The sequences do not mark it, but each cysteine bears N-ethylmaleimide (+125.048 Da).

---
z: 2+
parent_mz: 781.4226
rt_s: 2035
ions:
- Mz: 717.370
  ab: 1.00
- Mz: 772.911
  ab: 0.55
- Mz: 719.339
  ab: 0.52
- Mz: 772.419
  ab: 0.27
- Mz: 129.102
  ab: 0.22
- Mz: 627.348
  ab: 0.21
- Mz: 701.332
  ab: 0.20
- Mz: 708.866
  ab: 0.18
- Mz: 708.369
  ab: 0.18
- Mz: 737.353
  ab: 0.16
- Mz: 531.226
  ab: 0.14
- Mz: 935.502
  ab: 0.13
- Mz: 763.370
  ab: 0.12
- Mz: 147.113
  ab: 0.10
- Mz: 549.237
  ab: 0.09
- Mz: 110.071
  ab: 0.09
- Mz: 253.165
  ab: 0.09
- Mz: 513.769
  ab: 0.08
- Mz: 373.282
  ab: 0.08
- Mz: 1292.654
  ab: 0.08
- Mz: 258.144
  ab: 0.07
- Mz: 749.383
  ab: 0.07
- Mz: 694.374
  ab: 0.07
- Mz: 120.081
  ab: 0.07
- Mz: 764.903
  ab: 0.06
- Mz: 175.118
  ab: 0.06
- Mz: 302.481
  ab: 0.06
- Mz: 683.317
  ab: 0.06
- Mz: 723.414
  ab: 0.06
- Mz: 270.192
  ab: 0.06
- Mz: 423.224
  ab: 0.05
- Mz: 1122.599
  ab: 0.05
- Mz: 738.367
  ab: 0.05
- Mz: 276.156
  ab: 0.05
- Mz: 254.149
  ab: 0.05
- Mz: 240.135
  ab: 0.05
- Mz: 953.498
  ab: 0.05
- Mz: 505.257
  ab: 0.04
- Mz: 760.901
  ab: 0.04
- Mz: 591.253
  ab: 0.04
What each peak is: imm. F 120.081, y1-H2O 129.102, y1 147.113, b2-NH3 253.165, y2-H2O 258.144, b2 270.192, y2 276.156, y3 423.224, b8-NH3++ 505.257, b8++ 513.769, b5 627.348, b11++ 708.369, b11++ iso1 708.866, prec-H2O++ 772.419, prec-NH3++ 772.911, y7 935.502, b9-NH3 1122.599, y10 1292.654
Best candidate: LRELDRNELFEK (99%)
Modified residues: none
Elemental formula: C68H112N20O22
Share of listed intensity explained: 44%
Organism: Rattus norvegicus
Observed mass: 1560.831 Da

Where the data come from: The sample originates from Rattus norvegicus. The sample: material: cardiac mitochondria; treatment: ex vivo ischemia-reperfusion; medium: hyperglycemic Krebs-Henseleit buffer. Proteolytic enzyme: trypsin. The instrument in this experiment was Q Exactive HF.